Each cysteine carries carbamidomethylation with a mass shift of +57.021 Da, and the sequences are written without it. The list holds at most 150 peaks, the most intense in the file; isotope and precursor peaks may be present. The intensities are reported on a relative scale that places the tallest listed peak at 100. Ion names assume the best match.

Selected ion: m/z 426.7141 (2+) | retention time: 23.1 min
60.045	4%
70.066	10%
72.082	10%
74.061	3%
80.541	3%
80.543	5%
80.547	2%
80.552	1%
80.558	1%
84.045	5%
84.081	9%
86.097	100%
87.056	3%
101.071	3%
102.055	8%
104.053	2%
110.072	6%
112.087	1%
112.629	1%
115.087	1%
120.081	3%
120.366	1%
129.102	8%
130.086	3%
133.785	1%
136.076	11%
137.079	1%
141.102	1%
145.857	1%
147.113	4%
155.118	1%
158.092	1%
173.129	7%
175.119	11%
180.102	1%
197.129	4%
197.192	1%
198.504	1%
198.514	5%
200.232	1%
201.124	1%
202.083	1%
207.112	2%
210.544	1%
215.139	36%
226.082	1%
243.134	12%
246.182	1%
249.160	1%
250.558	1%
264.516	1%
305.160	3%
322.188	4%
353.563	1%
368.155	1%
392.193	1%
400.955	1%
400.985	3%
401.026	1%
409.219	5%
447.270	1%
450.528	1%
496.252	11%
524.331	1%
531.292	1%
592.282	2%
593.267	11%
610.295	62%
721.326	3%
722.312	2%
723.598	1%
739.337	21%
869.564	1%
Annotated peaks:
- 175.119: y1 +R
- 322.188: y2 +F
- 409.219: y3 +S
- 496.252: y4 +S
- 610.295: y5 +N
- 739.337: y6 +E
- 243.134: b2 +LE
- 158.092: y1-NH3
- 305.160: y2-NH3
- 392.193: y3-NH3
- 592.282: y5-H2O
- 593.267: y5-NH3
- 721.326: y6-H2O
- 722.312: y6-NH3
- 215.139: a2
- 202.083: NS internal
- 60.045: imm(S)
- 84.045: imm(E-H2O)
- 86.097: imm(L/I)
- 87.056: imm(N)
- 102.055: imm(E)
- 112.087: imm(R-NH3)
- 120.081: imm(F)
Top candidate: LENSSFR
Reliability: 0.99
Close rivals: none found
PTMs: none
Precursor mass error: -0.1 ppm
Explained intensity: 71%
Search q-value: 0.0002
Taxon: Schistosoma mansoni
Residues the ladder does not order: none

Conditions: Sample species: Schistosoma mansoni. Conditions of this sample: material: esophageal fragment; time: adult, 45 days after mouse infection. Proteins were cut into peptides with trypsin.